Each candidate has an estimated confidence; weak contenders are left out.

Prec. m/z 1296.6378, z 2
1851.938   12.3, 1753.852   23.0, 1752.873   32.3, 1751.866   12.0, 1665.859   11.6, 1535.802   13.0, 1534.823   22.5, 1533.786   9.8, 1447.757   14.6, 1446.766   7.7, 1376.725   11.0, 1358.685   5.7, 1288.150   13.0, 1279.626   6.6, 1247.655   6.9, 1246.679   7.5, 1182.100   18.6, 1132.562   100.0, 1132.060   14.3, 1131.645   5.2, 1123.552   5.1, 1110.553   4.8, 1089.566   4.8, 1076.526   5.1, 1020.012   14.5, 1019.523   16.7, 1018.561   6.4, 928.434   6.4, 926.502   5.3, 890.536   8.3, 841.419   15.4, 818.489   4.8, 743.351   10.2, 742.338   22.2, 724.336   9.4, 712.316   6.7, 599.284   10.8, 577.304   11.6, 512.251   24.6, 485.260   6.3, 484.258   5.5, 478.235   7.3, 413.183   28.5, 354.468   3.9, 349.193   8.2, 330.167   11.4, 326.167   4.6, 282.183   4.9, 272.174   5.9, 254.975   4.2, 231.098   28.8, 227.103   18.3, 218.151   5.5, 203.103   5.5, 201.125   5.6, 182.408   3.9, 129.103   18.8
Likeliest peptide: TEVPEWVSMSAEDIEAKIVEMAK
Match confidence: 99%
Mods: none
Elemental formula: C113H182N26O39S2
Mass error: +4.3 ppm
Explained intensity: 42%
Cleavages seen: 15 of 22
Protein: Small ribosomal subunit protein uS15 (rps15, Q6LWX5)
Position in protein: 20-42
Organism: Methanococcus maripaludis
Precursor neutral mass: 2591.261 Da
Order not fixed by the main ion series: T1-E2, P4-W6, A11-E12, E15-A16, K17-I18, A22-K23
Peak annotations:
y1-18	129.103
y2-17	201.125
a2	203.103
y2	218.151
b2	231.098
b3	330.167
y3	349.193
internal PEW	413.183
y4	478.235
internal VPEW	512.251
y5	577.304
internal PEWVS	599.284
b6-18	724.336
b6	742.338
y7	818.489
b7	841.419
b8	928.434
y9	1018.561
y20-17^2	1123.552
y10	1131.645
y20^2	1132.060
y11	1246.679
y12-17	1358.685
y13	1446.766
y14	1533.786
y16	1751.866

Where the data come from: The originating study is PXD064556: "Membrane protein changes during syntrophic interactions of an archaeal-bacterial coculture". Species listed for the study: Nitratidesulfovibrio vulgaris str. Hildenborough and Methanococcus maripaludis S2. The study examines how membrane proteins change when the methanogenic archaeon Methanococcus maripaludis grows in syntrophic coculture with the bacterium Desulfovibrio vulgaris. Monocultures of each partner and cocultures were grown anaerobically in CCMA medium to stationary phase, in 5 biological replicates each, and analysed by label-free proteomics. Experimental condition: treatment: monoculture; material: whole cells; medium: CCMA medium, anaerobic, 37 °C; time: stationary phase. Digestion enzyme: trypsin. Instrument: Orbitrap Exploris 480 (fragmentation by HCD).